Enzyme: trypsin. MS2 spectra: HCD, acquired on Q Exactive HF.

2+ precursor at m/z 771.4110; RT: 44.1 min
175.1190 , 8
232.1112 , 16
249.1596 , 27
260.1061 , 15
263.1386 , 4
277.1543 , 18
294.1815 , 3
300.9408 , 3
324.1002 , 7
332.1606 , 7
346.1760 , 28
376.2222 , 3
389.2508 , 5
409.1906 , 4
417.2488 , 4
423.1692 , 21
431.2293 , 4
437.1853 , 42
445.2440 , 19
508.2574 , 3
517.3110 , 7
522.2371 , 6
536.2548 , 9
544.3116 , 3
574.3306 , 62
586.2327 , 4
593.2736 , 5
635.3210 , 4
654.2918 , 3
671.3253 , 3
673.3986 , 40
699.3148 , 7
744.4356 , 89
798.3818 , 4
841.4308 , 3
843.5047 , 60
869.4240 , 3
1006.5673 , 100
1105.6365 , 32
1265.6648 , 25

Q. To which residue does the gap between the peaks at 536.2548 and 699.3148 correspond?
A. gap=163.0600; residue=tyrosine (Y); residue mass=163.0633

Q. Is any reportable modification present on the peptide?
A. Yes, carbamidomethylation on C3 and hydroxyisobutyrylation on K11.

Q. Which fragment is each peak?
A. {"175.1190": "y1", "389.2508": "y2", "517.3110": "y3", "574.3306": "y4", "673.3986": "y5", "744.4356": "y6", "843.5047": "y7", "1006.5673": "y8", "1105.6365": "y9", "1265.6648": "y10", "277.1543": "b2", "437.1853": "b3", "536.2548": "b4", "699.3148": "b5", "798.3818": "b6", "869.4240": "b7", "249.1596": "a2", "409.1906": "a3", "508.2574": "a4", "671.3253": "a5", "841.4308": "a7", "232.1112": "internal-C(cam)V-28", "260.1061": "internal-C(cam)V", "263.1386": "internal-VY", "324.1002": "internal-YC(cam)", "423.1692": "internal-YC(cam)V", "522.2371": "internal-C(cam)VYV", "586.2327": "internal-YC(cam)VY"}

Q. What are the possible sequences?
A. LYC(cam)VYVAVGQK(hib)R
Confidence in the match: strong, 90%

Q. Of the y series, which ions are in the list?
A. y1, y2, y3, y4, y5, y6, y7, y8, y9 and y10.